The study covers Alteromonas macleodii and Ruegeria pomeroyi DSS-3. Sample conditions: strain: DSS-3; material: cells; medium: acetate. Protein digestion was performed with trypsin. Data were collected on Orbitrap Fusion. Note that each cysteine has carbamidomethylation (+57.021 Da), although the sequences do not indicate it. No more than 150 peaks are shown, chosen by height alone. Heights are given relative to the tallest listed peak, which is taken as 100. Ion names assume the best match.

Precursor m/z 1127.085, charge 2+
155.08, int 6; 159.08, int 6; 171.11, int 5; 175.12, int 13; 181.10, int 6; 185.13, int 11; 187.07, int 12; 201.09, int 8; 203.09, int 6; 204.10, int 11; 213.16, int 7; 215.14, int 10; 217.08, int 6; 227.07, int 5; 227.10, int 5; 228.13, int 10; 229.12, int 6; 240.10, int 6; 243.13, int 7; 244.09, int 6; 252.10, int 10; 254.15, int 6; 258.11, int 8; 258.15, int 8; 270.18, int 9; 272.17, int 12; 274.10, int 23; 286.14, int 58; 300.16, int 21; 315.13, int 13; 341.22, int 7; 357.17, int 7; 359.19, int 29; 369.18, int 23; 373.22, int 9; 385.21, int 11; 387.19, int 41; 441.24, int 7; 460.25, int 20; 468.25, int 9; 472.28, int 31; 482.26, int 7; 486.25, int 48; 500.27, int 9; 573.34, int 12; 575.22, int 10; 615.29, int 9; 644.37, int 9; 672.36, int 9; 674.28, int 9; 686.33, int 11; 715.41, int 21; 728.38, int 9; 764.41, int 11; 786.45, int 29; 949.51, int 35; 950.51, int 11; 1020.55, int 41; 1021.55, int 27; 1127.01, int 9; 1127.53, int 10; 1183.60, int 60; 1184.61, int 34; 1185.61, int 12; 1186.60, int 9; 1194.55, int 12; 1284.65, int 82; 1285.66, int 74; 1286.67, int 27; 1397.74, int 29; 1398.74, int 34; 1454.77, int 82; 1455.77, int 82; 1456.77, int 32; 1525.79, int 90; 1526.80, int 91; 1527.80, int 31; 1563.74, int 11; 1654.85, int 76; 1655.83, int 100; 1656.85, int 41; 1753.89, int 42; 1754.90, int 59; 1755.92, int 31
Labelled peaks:
175.12 y1 +R
272.17 y2 +P
373.22 y3 +T
460.25 y4 +S
573.34 y5 +L
644.37 y6 +A
715.41 y7 +A
786.45 y8 +A
949.51 y9 +Y
1020.55 y10 +A
1183.60 y11 +Y
1284.65 y12 +T
1397.74 y13 +L
1454.77 y14 +G
1525.79 y15 +A
1654.85 y16 +E
1753.89 y17 +V
215.14 b2 +IT
387.19 b4 +DG
500.27 b5 +L
728.38 b7 +VE
369.18 b4-H2O
482.26 b5-H2O
359.19 a4
472.28 a5
171.11 internal-GL
185.13 internal-AL
201.09 internal-EA
213.16 internal-LV
217.08 internal-TD
229.12 internal-VE
240.10 internal-EAG-H2O
258.11 internal-EAG
274.10 internal-TDG
286.14 internal-DGL
300.16 internal-VEA
385.21 internal-DGLV
950.51 y9 iso1
1021.55 y10 iso1
1184.61 y11 iso1
1185.61 y11 iso2
1285.66 y12 iso1
1286.67 y12 iso2
1398.74 y13 iso1
1455.77 y14 iso1
1456.77 y14 iso2
1526.80 y15 iso1
1527.80 y15 iso2
1754.90 y17 iso1
1755.92 y17 iso2
Potential peptides:
- ITDGLVEAGLTYAYAAALSTPR, probability 99%
Mods: none; Chemical formula: C101H161N25O33; Theoretical neutral mass: 2252.1689 Da; Intensity explained: 77%; Bond coverage: 19 of 21; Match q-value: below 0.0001; Measured neutral mass: 2252.155 Da; Order not shown by the fragments: I1-T2, D3-G4